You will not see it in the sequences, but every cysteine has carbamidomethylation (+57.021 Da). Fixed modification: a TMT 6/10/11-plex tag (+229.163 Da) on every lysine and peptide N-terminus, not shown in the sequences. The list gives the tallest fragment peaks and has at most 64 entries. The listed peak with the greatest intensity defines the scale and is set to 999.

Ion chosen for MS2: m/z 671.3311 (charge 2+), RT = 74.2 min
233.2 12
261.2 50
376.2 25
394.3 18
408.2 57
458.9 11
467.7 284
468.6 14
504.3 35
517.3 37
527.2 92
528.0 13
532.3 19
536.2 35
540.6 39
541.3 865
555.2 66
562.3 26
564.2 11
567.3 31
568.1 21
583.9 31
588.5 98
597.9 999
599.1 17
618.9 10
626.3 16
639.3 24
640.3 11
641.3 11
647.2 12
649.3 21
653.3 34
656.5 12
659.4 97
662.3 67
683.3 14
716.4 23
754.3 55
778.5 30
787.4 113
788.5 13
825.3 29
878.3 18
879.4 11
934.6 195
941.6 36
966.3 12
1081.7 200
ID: GTEAAGAM(ox)FLE
Est. probability: 99%
Mods: oxidation on M8
Formula: C55[13C]4H93N12[15N]O20S
Backbone bonds with an ion: 7 of 10
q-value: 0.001
From protein: Alpha-1-antitrypsin (SERPINA1, P01009)
Residues: 368-378
Organism: Homo sapiens
Residues the ladder does not order: G1-E3, L10-E11
Identified fragments:
261.2,y2
408.2,y3
517.3,b3
555.2,y4
588.5,b4
659.4,b5
662.3,precursor-H2O^2+
716.4,b6
754.3,y7
787.4,b7
788.5,b7 13C
825.3,y8
934.6,b8
1081.7,b9

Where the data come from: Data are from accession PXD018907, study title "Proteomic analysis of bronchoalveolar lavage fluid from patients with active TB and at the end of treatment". The sample derives from Homo sapiens. Sample details: material: bronchoalveolar lavage fluid supernatant; mixed groups: active TB pretreatment and end of treatment in one TMT set; extract: albumin and IgG depleted, C18 StageTip fractionated peptides; fraction: fraction 2. Proteins were subjected to digestion with trypsin. Fragmentation was carried out by CID, with Orbitrap Fusion Lumos as the instrument. Fragment tolerance: 0.5 m/z.